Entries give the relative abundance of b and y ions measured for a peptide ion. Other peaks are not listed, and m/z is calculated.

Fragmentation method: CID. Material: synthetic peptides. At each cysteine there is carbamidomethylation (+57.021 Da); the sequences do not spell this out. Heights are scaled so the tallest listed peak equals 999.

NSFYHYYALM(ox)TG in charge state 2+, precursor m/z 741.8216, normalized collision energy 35
324.122[98] = y3+
437.206[49] = y4+
508.244[49] = y5+
512.214[98] = b4+
523.722[999] = b8++
567.750[33] = y9++
580.264[49] = b9++
641.284[33] = y10++
649.273[33] = b5+
653.782[295] = b10++
671.307[33] = y6+
684.800[16] = y11++
704.306[279] = b11++
812.336[33] = b6+
975.400[147] = b7+
1046.437[147] = b8+
1134.492[16] = y9+
1159.521[344] = b9+
1306.556[98] = b10+

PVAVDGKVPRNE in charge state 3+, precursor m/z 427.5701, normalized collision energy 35
148.060[30] = y1+
197.128[140] = b2+
258.132[60] = y4++
268.166[100] = b3+
307.666[90] = y5++
334.192[50] = b7++
367.234[70] = b4+
371.714[50] = y6++
383.727[190] = b8++
400.225[999] = y7++
418.204[20] = y3+
432.253[20] = b9++
457.738[50] = y8++
482.261[569] = b5+
507.272[100] = y9++
510.303[20] = b10++
515.257[859] = y4+
539.282[30] = b6+
542.791[949] = y10++
567.325[50] = b11++
592.325[230] = y11++
614.326[210] = y5+
667.377[110] = b7+

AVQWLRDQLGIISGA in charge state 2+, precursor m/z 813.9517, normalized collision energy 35
234.108[10] = y3+
299.171[20] = b3+
347.193[240] = y4+
460.277[20] = y5+
485.251[20] = b4+
499.264[20] = b8++
517.298[100] = y6+
555.806[30] = b9++
584.317[190] = b10++
598.335[40] = b5+
630.382[80] = y7+
640.859[999] = b11++
664.870[20] = y12++
697.401[809] = b12++
728.899[50] = y13++
740.917[549] = b13++
754.436[100] = b6+
758.441[30] = y8+
769.428[130] = b14++
778.433[40] = y14++
869.463[30] = b7+
873.468[50] = y9+
997.521[140] = b8+
1029.569[100] = y10+
1110.605[420] = b9+
1142.653[40] = y11+
1167.627[120] = b10+
1280.711[829] = b11+
1328.732[40] = y12+
1393.795[100] = b12+

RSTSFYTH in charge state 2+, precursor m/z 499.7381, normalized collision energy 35
156.077[420] = y1+
244.140[20] = b2+
257.124[150] = y2+
345.188[10] = b3+
371.680[20] = b6++
378.172[70] = y6++
420.188[70] = y3+
421.688[20] = y7++
422.203[60] = b7++
432.220[30] = b4+
567.256[10] = y4+
579.289[150] = b5+
654.288[10] = y5+
742.352[390] = b6+
755.336[160] = y6+
842.368[100] = y7+
843.400[999] = b7+

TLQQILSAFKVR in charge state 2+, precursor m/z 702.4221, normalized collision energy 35
215.139[20] = b2+
274.187[50] = y2+
343.198[60] = b3+
402.282[90] = y3+
410.756[30] = y7++
467.298[10] = y8++
471.256[130] = b4+
531.327[40] = y9++
549.351[240] = y4+
584.340[140] = b5+
595.356[260] = y10++
620.388[230] = y5+
651.898[60] = y11++
707.420[330] = y6+
784.456[20] = b7+
820.504[999] = y7+
855.493[30] = b8+
933.588[410] = y8+
1002.562[20] = b9+
1061.647[350] = y9+
1189.705[100] = y10+
1229.725[70] = b11+

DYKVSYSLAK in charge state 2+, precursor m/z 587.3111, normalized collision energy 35
218.150[20] = y2+
407.193[40] = b3+
418.266[30] = y4+
448.266[330] = y8++
506.261[160] = b4+
514.258[10] = b9++
529.798[999] = y9++
581.329[40] = y5+
668.361[480] = y6+
756.356[20] = b6+
767.430[659] = y7+
843.388[10] = b7+
895.525[110] = y8+
956.472[20] = b8+
1027.510[40] = b9+

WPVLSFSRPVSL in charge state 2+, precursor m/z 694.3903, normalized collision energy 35
219.134[50] = y2+
284.139[90] = b2+
383.208[330] = b3+
415.255[170] = y4+
487.266[20] = b8++
496.292[170] = b4+
535.793[50] = b9++
552.824[30] = y10++
571.356[150] = y5+
583.324[50] = b5+
585.327[170] = b10++
601.351[410] = y11++
628.843[230] = b11++
658.388[320] = y6+
730.392[50] = b6+
805.457[450] = y7+
817.424[20] = b7+
892.489[999] = y8+
973.525[240] = b8+
1005.573[719] = y9+
1104.641[370] = y10+
1169.647[40] = b10+
1201.694[210] = y11+
1256.679[30] = b11+

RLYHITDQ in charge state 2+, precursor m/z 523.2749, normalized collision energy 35
262.103[180] = y2+
270.192[30] = b2+
285.661[50] = b4++
342.203[70] = b5++
363.151[180] = y3+
392.727[160] = b6++
433.256[200] = b3+
450.240[999] = b7++
476.235[130] = y4+
570.315[290] = b4+
613.294[100] = y5+
683.399[629] = b5+
776.357[20] = y6+
784.446[250] = b6+
899.473[230] = b7+